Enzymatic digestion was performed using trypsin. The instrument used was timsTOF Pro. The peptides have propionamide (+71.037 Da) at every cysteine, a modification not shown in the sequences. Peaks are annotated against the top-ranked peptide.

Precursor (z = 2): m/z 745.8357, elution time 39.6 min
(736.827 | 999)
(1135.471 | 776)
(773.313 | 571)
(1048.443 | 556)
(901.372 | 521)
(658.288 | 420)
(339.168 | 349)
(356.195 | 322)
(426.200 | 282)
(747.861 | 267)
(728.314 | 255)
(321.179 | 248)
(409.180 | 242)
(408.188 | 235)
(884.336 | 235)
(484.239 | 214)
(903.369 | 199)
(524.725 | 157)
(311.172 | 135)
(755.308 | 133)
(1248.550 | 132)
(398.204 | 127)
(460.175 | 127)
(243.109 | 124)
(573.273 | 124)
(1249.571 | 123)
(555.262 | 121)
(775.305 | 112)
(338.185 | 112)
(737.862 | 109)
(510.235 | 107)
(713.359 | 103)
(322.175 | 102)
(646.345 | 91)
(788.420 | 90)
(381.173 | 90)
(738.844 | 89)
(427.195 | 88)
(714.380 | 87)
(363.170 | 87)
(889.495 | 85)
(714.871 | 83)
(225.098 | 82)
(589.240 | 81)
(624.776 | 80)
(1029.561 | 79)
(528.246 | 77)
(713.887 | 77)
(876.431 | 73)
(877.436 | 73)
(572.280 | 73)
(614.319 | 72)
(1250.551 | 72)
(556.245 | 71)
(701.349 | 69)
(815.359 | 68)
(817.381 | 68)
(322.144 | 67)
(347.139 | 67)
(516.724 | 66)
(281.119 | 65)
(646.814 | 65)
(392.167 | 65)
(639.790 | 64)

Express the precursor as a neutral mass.
1489.657 Da, i.e. (m/z − 1.00728) × 2.

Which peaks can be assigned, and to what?
321.18 -> y3, 484.24 -> y4, 658.29 -> y5, 773.31 -> y6, 901.37 -> y7, 1048.44 -> y8, 524.73 -> y8(2+), 1135.47 -> y9, 1248.55 -> y10, 624.78 -> y10(2+), 243.11 -> b2, 356.20 -> b3, 755.31 -> y6-H2O, 884.34 -> y7-NH3, 225.10 -> b2-H2O, 338.19 -> b3-H2O, 339.17 -> b3-NH3, 426.20 -> b4-NH3, 572.28 -> b5-H2O, 573.27 -> b5-NH3, 815.36 -> b7-H2O, 736.83 -> p-H2O(2+)

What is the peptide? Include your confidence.
QNLSFQDCYSSK [0.99]

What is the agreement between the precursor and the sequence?
Calc. m/z 745.8326, error +4.1 ppm.

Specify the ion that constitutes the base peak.
The ion p-H2O(2+) gives the peak at m/z 736.827; it corresponds to the whole peptide after loss of water.

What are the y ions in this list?
y3, y4, y5, y6, y7, y8, y9 and y10.